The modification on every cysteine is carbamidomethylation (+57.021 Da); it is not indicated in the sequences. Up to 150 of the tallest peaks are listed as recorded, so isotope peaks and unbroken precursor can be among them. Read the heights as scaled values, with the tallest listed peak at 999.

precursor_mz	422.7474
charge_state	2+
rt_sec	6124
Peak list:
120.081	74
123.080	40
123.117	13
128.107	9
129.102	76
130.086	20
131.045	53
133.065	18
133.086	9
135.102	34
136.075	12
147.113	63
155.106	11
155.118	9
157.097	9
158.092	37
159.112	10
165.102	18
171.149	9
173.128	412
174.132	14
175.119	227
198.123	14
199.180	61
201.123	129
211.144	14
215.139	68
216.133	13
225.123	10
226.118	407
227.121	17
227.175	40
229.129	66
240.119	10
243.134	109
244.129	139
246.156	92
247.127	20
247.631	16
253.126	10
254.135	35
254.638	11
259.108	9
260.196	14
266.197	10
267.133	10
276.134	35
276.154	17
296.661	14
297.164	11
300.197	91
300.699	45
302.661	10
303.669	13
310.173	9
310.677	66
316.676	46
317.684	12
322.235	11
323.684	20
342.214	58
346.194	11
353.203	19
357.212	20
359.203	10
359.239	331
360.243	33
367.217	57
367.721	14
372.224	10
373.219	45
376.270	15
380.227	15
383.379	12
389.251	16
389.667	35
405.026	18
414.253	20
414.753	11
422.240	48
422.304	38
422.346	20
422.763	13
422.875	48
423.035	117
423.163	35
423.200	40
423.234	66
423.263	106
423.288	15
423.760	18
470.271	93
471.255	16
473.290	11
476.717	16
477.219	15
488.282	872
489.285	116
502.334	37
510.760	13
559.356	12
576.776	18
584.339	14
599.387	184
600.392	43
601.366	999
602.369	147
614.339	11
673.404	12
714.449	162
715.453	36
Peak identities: 175.119 y1 +R, 246.156 y2 +A, 359.239 y3 +L, 488.282 y4 +E, 601.366 y5 +L, 714.449 y6 +L, 131.045 b1 +(carb)-S, 244.129 b2 +L, 357.212 b3 +L, 158.092 y1-NH3, 229.129 y2-NH3, 342.214 y3-NH3, 470.271 y4-H2O, 471.255 y4-NH3, 584.339 y5-NH3, 226.118 b2-H2O, 216.133 a2, 199.180 int LL-CO, 215.139 int LE-CO, 225.123 int LE-H2O, 227.175 int LL, 243.134 int LE, 227.121 b2-H2O 13C, 360.243 y3 13C, 489.285 y4 13C, 602.369 y5 13C, 715.453 y6 13C
First choice: (carb)-SLLELAR
Assignment confidence: very likely, 90%
Modifications: carbamylation on the N-terminus; Calculated mass: 843.4814 Da; Precursor error: -1.4 ppm; Intensity explained: 60%; Cleavages seen: 6 of 6; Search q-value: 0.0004; Source protein: Nuclear autoantigenic sperm protein (NASP, P49321); Order not fixed by the main ion series: none

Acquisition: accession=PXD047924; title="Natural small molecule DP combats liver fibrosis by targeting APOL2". Sample organism: Homo sapiens. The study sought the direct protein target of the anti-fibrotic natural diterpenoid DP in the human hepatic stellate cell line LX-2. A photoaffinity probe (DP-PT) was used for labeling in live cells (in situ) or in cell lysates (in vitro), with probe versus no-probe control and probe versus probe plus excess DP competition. The sample: strain: LX-2; material: hepatic stellate cells (live-cell labeling); comparison: 20 µM DP-PT probe versus 20 µM DP-PT probe plus 100 µM DP. Enzymatic digestion was performed using trypsin. Fragmentation was carried out by HCD, with Q Exactive as the instrument.